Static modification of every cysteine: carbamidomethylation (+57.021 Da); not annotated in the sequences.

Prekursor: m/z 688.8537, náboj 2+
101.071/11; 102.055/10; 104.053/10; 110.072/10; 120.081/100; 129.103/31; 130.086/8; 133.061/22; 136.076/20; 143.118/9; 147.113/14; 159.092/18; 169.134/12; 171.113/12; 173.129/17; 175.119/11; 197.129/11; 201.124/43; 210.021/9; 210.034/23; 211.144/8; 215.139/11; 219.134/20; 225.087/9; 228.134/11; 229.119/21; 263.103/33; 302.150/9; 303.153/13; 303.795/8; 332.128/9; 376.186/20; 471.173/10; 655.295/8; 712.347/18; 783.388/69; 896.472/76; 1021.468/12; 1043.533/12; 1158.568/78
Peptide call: KPEEDLALFDLS 85%
Molecular formula: C62H97N13O22 | Precursor mass error: +4.2 ppm | Explained intensity: 61% | Bonds covered: 5 of 11 | Source protein: Uncharacterized protein LOC116291863 isoform X1 (LOC116291863, A0A6P8HQL1) | Position in protein: 269-280 | Observed mass: 1375.693 Da | Stretches of unproven order: K1-L6, L11-S12
Fragment ions: 102.055: Imm-E; 120.081: Imm-F; 201.124: y(2)-H2O; 219.134: y(2); 229.119: int DL; 263.103: int FD; 376.186: int LFD; 471.173: int PEED; 655.295: int PEEDLA; 712.347: b(6); 783.388: b(7); 896.472: b(8); 1043.533: b(9); 1158.568: b(10)

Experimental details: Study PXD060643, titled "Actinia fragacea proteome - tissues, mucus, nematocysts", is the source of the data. Source organism: Actinia fragacea. Experimental condition: extract: SDT buffer protein extract, trypsin digest. Proteolytic enzyme: trypsin. Acquisition details: instrument Q Exactive HF, fragmentation HCD.